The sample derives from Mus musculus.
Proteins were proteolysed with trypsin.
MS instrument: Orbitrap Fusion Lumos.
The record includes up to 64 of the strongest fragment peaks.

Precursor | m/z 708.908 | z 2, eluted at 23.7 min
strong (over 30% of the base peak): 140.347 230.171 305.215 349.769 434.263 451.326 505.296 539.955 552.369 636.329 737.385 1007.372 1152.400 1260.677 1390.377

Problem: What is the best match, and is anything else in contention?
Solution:
#1 [TMTpro]-EAMTQTK[TMTpro] [very strong]

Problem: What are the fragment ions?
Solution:
451.33  y(1)
552.37  y(2)
434.26  b(1)
505.30  b(2)
636.33  b(3)
737.39  b(4)
305.22  tag ion

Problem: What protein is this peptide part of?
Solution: Armadillo repeat containing, X-linked 4 (Armcx4, E9PWM3), residues 185 to 191.

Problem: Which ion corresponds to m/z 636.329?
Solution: m/z 636.329 is labelled b(3), which refers to the first 3 residues (EAM), charge 1+.

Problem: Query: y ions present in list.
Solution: y1 and y2.